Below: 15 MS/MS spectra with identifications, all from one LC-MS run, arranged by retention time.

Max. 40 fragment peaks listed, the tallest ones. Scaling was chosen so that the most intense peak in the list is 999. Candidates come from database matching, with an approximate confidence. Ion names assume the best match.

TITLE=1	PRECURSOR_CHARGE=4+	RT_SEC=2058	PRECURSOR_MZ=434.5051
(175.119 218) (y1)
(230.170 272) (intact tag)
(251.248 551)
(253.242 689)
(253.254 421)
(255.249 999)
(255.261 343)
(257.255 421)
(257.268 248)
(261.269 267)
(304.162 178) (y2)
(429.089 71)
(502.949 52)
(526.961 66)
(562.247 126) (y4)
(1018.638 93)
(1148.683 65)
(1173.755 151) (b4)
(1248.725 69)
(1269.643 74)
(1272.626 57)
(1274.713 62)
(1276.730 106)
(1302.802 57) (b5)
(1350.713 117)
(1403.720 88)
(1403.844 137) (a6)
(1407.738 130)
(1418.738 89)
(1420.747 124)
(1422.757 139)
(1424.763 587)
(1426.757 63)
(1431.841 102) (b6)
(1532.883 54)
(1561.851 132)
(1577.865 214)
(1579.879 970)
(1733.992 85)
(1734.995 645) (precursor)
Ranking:
#1 (+229.16)-NK(+229.16)K(+229.16)DEEER, probability 0.90
Mods: a TMT 6/10/11-plex tag on the N-terminus, a TMT 6/10/11-plex tag on K2 and a TMT 6/10/11-plex tag on K3 | Mass error: +1.9 ppm | Neutral mass: 1733.991 Da | Residues whose order the peaks leave open: N1-D4

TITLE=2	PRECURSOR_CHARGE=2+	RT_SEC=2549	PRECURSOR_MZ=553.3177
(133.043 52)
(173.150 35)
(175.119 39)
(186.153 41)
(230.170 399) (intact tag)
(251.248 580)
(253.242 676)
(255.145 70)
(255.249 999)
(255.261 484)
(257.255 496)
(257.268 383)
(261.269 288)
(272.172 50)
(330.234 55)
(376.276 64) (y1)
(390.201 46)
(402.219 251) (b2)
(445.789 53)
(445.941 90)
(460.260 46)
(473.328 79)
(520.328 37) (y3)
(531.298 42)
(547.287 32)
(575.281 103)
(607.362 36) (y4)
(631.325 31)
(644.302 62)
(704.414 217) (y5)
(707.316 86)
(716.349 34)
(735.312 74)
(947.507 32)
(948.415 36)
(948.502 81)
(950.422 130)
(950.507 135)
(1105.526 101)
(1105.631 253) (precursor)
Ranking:
#1 (+229.16)-GDPSSGK(+229.16), probability 0.90
Mods: a TMT 6/10/11-plex tag on the N-terminus and a TMT 6/10/11-plex tag on K7 | Mass error: +2.5 ppm | Neutral mass: 1104.621 Da | Residues whose order the peaks leave open: G1-D2, S5-G6

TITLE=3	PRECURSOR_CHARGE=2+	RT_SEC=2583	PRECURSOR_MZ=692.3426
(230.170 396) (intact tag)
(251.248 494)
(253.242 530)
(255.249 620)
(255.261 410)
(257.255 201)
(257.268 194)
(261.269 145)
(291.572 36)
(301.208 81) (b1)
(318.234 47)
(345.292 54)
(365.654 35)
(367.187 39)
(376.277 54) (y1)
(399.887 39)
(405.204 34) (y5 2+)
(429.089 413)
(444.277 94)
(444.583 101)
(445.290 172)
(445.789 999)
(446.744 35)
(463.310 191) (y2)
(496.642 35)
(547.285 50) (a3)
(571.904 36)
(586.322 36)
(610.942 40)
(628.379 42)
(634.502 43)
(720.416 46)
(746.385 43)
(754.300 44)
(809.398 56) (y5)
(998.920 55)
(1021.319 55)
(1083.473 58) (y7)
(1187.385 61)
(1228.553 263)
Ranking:
#1 (+229.16)-ANC(+57.02)C(+57.02)ADSK(+229.16), probability 0.90
Mods: a TMT 6/10/11-plex tag on the N-terminus, carbamidomethylation on C3, carbamidomethylation on C4 and a TMT 6/10/11-plex tag on K8 | Mass error: +1.3 ppm | Neutral mass: 1382.671 Da | Residues whose order the peaks leave open: N2-C3, C4-D6

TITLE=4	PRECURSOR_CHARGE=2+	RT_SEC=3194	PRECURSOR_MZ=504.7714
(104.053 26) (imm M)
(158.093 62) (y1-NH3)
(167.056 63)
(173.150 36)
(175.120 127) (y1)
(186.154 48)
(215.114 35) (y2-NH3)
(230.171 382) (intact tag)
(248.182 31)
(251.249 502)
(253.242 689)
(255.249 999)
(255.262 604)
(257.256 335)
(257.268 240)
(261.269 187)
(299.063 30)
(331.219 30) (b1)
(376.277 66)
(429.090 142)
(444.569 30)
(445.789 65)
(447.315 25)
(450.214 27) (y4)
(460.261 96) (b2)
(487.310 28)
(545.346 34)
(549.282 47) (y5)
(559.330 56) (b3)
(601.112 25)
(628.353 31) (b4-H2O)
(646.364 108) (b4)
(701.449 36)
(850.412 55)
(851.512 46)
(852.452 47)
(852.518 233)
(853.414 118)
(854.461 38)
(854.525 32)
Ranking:
#1 (+229.16)-TEVSMGR, probability 0.90
Mods: a TMT 6/10/11-plex tag on the N-terminus | Mass error: +1.0 ppm | Neutral mass: 1007.528 Da | Residues whose order the peaks leave open: M5-G6

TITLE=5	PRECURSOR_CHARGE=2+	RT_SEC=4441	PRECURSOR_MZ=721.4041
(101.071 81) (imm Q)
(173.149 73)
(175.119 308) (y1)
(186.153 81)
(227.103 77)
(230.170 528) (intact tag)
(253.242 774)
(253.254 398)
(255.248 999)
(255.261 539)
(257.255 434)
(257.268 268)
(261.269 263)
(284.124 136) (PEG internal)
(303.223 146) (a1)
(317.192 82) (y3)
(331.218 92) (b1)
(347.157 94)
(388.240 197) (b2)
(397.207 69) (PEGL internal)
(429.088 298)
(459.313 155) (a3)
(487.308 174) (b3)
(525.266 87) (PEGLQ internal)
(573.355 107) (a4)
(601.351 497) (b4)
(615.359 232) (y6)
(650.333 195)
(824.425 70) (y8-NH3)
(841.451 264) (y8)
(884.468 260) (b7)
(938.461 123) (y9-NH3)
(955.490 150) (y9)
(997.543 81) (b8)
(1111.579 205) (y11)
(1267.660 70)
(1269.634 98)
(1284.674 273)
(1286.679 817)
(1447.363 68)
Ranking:
#1 (+229.16)-TGVNPEGLQAAR, probability 0.99
Mods: a TMT 6/10/11-plex tag on the N-terminus | Mass error: +3.4 ppm | Neutral mass: 1440.794 Da | Residues whose order the peaks leave open: P5-E6

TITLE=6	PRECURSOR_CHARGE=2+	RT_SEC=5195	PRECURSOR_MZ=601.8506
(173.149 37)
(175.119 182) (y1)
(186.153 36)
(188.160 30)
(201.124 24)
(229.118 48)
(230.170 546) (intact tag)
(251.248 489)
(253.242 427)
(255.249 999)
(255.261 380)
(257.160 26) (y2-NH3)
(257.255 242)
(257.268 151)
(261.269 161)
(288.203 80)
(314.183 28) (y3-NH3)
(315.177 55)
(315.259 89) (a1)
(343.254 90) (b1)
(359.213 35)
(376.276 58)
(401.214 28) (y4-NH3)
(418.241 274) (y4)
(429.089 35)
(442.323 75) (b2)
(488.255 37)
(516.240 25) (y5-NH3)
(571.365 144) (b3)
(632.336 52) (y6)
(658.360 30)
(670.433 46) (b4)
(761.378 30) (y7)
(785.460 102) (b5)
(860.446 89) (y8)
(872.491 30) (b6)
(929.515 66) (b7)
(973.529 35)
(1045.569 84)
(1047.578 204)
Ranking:
#1 (+229.16)-IVEVDSGVR, probability 0.99
Mods: a TMT 6/10/11-plex tag on the N-terminus | Mass error: -0.2 ppm | Neutral mass: 1201.687 Da | Residues whose order the peaks leave open: none

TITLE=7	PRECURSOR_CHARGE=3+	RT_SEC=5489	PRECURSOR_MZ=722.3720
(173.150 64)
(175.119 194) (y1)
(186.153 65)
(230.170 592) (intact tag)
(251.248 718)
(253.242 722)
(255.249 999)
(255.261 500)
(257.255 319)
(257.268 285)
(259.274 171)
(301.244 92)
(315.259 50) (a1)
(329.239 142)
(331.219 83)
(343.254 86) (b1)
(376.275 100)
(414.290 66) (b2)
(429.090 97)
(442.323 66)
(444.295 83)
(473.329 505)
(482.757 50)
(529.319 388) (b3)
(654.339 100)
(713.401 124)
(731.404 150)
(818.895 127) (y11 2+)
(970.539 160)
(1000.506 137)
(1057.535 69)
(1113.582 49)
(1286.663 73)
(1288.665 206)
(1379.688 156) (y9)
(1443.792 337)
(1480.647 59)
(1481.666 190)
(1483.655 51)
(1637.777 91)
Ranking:
#1 (+229.16)-LADPC(+57.02)PK(+229.16)EEEEFSR, probability 0.90
Mods: a TMT 6/10/11-plex tag on the N-terminus, carbamidomethylation on C5 and a TMT 6/10/11-plex tag on K7 | Mass error: +3.0 ppm | Neutral mass: 2164.094 Da | Residues whose order the peaks leave open: P4-C5, P6-S13

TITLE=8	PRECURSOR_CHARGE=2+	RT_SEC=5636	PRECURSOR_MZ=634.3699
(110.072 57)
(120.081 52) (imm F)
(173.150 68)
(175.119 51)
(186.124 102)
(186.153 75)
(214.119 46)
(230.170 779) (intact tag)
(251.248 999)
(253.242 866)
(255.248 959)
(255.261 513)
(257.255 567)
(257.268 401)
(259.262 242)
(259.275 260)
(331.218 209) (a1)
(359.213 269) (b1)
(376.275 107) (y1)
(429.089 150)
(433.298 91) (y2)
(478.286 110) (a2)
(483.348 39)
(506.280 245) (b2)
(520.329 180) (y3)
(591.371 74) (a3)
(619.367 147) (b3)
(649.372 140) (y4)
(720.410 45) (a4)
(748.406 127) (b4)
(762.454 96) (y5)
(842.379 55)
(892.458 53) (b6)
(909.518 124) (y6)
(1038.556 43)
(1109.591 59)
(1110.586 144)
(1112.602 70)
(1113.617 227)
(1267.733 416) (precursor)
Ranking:
#1 (+229.16)-EFLESGK(+229.16), probability 0.99
Mods: a TMT 6/10/11-plex tag on the N-terminus and a TMT 6/10/11-plex tag on K7 | Mass error: +2.1 ppm | Neutral mass: 1266.725 Da | Residues whose order the peaks leave open: none

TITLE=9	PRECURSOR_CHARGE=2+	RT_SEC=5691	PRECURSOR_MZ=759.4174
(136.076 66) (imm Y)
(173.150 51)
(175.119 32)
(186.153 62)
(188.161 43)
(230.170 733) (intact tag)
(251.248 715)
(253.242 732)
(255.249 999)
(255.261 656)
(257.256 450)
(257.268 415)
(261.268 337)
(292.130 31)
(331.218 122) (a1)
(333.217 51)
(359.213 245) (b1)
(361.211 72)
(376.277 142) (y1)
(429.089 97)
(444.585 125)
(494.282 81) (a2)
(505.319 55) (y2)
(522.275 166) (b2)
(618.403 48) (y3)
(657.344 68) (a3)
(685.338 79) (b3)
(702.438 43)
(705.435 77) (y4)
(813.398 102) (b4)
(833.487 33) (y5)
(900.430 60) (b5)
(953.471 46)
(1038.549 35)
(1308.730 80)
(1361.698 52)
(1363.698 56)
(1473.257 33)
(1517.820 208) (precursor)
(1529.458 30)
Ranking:
#1 (+229.16)-EYYQSLEK(+229.16), probability 0.99
Mods: a TMT 6/10/11-plex tag on the N-terminus and a TMT 6/10/11-plex tag on K8 | Mass error: +1.5 ppm | Neutral mass: 1516.820 Da | Residues whose order the peaks leave open: none

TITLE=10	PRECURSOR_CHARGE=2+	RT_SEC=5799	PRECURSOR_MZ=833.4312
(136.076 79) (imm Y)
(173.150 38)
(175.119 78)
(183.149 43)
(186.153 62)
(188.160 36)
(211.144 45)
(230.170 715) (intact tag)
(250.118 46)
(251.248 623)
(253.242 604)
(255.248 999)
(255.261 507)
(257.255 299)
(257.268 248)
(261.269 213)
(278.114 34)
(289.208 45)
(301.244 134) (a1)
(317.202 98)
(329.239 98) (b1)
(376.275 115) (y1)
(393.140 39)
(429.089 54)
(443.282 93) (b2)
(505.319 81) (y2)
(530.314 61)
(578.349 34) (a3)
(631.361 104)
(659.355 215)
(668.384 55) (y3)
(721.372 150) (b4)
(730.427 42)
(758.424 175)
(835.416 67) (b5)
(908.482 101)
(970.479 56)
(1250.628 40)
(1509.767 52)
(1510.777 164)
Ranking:
#1 (+229.16)-VNYDNYYEK(+229.16), probability 0.90
Mods: a TMT 6/10/11-plex tag on the N-terminus and a TMT 6/10/11-plex tag on K9 | Mass error: +1.6 ppm | Neutral mass: 1664.848 Da | Residues whose order the peaks leave open: Y3-D4
Likely co-fragmented peptide: (+229.16)-SVNEVPIYTTASR [z=2] - y1 175.119, b3 530.314, b4 659.355, b5 758.424, y8 908.482

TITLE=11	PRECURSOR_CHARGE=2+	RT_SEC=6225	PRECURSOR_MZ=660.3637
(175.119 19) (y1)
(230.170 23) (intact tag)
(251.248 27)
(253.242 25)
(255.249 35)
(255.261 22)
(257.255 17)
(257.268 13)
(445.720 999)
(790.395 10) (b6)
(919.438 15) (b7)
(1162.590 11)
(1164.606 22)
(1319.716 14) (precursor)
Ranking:
#1 (+229.16)-ATAEGMELLR, probability 0.90
Mods: a TMT 6/10/11-plex tag on the N-terminus | Mass error: +0.8 ppm | Neutral mass: 1318.713 Da | Residues whose order the peaks leave open: A1-M6

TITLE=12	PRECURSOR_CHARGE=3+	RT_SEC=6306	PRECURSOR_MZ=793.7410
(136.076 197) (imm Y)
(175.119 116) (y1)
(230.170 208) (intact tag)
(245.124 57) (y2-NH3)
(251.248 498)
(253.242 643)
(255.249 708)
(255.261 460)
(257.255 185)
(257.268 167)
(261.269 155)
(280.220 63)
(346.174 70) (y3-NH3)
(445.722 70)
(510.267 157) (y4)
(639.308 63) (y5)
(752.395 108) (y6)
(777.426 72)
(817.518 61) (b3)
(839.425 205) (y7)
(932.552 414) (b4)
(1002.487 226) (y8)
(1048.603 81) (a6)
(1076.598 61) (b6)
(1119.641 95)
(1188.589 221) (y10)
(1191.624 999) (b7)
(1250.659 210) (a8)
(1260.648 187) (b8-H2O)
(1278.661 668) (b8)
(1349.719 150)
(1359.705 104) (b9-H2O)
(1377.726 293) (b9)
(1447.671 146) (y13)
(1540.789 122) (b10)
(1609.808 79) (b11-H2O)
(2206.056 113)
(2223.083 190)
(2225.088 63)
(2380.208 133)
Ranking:
#1 (+229.16)-K(+229.16)TEDGSDSVYSLEFTSR, probability 0.99
Mods: a TMT 6/10/11-plex tag on the N-terminus and a TMT 6/10/11-plex tag on K1 | Mass error: +0.2 ppm | Neutral mass: 2378.201 Da | Residues whose order the peaks leave open: K1-E3, G5-S6, F14-S16

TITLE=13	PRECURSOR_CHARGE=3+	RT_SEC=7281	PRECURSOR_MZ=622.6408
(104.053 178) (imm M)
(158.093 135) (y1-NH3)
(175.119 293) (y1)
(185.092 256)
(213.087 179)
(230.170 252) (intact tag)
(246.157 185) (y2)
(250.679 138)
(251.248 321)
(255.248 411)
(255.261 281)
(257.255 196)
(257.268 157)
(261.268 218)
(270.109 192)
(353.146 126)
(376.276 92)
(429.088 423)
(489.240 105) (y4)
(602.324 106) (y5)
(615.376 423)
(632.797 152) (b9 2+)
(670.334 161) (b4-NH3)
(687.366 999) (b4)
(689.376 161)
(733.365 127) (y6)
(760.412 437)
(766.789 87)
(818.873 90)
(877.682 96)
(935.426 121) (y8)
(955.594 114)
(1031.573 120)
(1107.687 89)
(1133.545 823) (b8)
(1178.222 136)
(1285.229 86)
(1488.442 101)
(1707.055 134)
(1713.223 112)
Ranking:
#1 (+229.16)-ARDDMISDMLNEAR, probability 0.99
Mods: a TMT 6/10/11-plex tag on the N-terminus | Mass error: +1.7 ppm | Neutral mass: 1864.901 Da | Residues whose order the peaks leave open: A1-D4, M5-I6, S7-D8, N11-E12

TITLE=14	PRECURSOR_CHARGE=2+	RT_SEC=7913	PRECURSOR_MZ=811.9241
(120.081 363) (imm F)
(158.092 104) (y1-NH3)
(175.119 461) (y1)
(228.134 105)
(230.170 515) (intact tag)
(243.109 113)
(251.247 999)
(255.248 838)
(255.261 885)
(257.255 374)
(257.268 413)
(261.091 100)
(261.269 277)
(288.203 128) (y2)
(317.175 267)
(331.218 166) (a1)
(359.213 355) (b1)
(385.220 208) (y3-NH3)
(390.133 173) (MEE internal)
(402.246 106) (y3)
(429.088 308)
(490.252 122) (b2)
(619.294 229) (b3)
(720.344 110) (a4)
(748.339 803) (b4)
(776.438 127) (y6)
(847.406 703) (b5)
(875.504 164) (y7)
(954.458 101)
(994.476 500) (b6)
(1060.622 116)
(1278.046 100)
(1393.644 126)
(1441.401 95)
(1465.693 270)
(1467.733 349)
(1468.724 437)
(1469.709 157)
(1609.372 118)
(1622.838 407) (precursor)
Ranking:
#1 (+229.16)-EMEEVFVQNLR, probability 0.99
Mods: a TMT 6/10/11-plex tag on the N-terminus | Mass error: -0.0 ppm | Neutral mass: 1621.834 Da | Residues whose order the peaks leave open: V7-Q8

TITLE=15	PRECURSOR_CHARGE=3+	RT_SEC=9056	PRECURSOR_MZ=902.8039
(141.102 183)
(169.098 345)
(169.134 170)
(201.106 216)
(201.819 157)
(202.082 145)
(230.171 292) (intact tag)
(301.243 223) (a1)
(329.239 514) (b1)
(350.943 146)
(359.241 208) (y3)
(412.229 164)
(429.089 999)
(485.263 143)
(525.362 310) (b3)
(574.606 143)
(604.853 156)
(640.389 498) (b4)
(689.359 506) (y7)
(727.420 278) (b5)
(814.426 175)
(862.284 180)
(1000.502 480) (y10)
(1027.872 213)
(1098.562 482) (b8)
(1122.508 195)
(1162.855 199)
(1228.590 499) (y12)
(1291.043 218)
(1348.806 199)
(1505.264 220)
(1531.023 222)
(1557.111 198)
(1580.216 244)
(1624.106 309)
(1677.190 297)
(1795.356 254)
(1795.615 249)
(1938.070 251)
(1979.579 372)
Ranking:
#1 (+229.16)-VPVDSNQEVPALPMPVDSGADLAR, probability 0.90
Mods: a TMT 6/10/11-plex tag on the N-terminus | Mass error: +0.1 ppm | Neutral mass: 2705.390 Da | Residues whose order the peaks leave open: P2-V3, N6-E8, V9-L12, P13-M14, P15-D17, S18-D21, L22-R24

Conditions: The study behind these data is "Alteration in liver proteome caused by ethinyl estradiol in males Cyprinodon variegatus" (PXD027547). Taxon: Cyprinodon variegatus. Sample details: run type: fraction series; material: liver; sex: male; TMT mix: 5 ethinyl estradiol 100 ng/L pools and 5 solvent control (DMSO) pools; time: 7 days exposure. Protease: trypsin. Data were collected on LTQ Orbitrap Elite.